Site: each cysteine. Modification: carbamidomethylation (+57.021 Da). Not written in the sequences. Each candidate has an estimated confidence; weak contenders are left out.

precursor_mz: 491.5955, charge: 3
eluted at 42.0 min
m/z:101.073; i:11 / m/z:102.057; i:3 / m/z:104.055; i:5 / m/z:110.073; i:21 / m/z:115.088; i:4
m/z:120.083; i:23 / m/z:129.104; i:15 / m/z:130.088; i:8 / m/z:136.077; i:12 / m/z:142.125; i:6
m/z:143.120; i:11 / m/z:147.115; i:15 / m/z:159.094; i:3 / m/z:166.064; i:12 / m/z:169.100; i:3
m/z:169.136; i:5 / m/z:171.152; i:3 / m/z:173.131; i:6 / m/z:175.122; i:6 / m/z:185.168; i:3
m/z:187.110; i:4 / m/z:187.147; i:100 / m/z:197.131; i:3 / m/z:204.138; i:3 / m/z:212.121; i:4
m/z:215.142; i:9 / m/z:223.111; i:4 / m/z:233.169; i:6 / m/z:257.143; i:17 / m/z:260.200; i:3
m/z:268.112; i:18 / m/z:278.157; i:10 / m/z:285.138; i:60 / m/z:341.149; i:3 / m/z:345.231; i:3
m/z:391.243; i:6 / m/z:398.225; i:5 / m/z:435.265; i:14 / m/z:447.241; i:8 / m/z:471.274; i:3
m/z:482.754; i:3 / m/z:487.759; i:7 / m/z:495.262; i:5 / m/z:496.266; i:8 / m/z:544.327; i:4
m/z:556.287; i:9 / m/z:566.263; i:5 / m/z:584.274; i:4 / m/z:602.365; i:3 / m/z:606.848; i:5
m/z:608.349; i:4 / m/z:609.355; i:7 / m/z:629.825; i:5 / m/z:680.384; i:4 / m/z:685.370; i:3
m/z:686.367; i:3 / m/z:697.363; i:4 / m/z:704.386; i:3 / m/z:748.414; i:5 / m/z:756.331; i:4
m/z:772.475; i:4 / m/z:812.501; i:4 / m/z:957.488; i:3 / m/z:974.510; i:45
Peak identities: 147.12 = y1 +K, 278.16 = y2 +M, 391.24 = y3 +I, 748.41 = y7, 974.51 = y9 +PE, 487.76 = y9^2+, 556.29 = y10^2+ +H, 629.83 = y11^2+ +F, 686.37 = y12^2+ +I, 215.14 = b2 +TI, 129.10 = y1-H2O, 130.09 = y1-NH3, 957.49 = y9-NH3, 197.13 = b2-H2O, 187.15 = a2, 169.10 = int(SV-H2O), 187.11 = int(SV), 257.14 = int(FH-CO), 285.14 = int(FH), 341.15 = int(PEN), 398.23 = int(IFH), 584.27 = int(PENGSV), 102.06 = Imm-E, 104.06 = Imm-M, 110.07 = Imm-H, 120.08 = Imm-F
First choice: TIFHPENGSVIMK [99%]
Chemical formula: C66H105N17O19S | Error: +10.4 ppm | Explained intensity: 64% | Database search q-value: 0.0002 | From protein: DNA-directed RNA polymerase subunit beta' (rpoC, A0A2R7ZTM7) | Organism: Carnobacterium divergens

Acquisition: Recorded for this sample: material: bacterial cells; medium: meat simulation medium; time: exponential growth phase. Enzymatic digestion was performed using trypsin. Setup: Q Exactive HF-X, HCD.